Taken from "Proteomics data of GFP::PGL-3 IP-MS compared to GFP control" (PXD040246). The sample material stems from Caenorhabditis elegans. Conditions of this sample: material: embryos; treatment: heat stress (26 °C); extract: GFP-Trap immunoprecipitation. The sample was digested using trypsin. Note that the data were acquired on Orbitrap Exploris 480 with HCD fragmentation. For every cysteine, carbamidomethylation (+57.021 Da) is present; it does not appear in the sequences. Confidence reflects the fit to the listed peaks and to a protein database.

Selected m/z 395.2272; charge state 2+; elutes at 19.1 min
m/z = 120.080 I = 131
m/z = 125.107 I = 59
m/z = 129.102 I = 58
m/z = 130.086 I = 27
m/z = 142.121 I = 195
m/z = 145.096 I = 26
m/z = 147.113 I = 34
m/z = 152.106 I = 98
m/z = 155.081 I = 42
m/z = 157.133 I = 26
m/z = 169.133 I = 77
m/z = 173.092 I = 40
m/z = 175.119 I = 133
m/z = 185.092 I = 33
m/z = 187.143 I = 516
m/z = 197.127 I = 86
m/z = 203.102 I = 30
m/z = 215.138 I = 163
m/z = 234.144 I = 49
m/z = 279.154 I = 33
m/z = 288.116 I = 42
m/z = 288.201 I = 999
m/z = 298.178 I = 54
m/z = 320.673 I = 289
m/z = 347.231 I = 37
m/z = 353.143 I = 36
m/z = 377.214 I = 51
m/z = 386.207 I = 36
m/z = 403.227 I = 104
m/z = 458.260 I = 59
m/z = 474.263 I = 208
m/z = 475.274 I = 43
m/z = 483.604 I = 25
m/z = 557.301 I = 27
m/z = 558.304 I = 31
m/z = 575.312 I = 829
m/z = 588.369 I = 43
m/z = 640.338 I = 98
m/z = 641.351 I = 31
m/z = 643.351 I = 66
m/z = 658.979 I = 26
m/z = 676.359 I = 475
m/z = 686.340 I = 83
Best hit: LTTADIR
Estimated confidence: likely, 70%
Other contenders: LTTADLR - long shot, 30%
Measured neutral mass: 788.440 Da
Assigned peaks, assuming the first: 175.119 (y1); 288.201 (y2); 403.227 (y3); 474.263 (y4); 575.312 (y5); 676.359 (y6); 215.138 (b2); 557.301 (y5-H2O); 279.154 (y5-H2O++); 197.127 (b2-H2O); 298.178 (b3-H2O); 187.143 (a2); 145.096 (internal TA-CO); 155.081 (internal TA-H2O); 173.092 (internal TA); 185.092 (internal TT-H2O); 203.102 (internal TT); 288.116 (internal TAD)